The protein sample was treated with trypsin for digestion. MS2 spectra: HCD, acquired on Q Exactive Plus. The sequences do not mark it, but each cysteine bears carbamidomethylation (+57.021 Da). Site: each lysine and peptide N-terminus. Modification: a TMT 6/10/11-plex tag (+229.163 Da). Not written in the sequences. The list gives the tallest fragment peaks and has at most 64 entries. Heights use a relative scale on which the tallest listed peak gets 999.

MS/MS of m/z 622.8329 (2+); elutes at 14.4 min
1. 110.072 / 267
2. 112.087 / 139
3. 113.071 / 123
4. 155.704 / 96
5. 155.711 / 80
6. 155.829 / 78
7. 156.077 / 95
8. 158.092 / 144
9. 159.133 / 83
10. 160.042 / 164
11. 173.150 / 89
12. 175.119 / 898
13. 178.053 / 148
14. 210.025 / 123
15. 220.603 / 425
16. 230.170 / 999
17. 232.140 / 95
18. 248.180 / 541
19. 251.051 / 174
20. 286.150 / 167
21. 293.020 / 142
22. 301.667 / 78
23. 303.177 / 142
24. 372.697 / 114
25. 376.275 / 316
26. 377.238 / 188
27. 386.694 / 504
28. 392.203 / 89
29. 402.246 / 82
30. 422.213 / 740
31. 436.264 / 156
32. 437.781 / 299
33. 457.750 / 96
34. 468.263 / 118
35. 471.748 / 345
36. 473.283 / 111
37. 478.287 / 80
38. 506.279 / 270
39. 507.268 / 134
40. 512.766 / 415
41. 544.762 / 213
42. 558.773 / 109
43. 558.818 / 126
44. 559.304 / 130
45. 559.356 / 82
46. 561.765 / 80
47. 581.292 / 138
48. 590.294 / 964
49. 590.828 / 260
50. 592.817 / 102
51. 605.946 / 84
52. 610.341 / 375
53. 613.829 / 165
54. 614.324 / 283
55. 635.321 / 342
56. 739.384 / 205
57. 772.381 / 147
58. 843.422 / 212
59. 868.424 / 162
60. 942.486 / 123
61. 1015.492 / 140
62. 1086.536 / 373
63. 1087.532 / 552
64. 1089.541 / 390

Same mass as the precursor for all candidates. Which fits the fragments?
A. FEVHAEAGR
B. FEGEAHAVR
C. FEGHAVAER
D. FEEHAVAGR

D fits best.

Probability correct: 99%
Interpreted peaks: {"immonium H": 110.072, "immonium R-NH3": 112.087, "y1-NH3": 158.092, "y1": 175.119, "cleaved tag": 230.170, "y2": 232.140, "y3-NH3": 286.150, "y3": 303.177, "b1": 377.238, "b4++": 386.694, "y4": 402.246, "b5++": 422.213, "b6++": 471.748, "y5": 473.283, "a2": 478.287, "b2": 506.279, "b7++": 507.268, "y6": 610.341, "p-H2O++": 613.829, "p-NH3++": 614.324, "b3": 635.321, "y7": 739.384, "b4": 772.381, "b5": 843.422, "y8": 868.424, "b6": 942.486}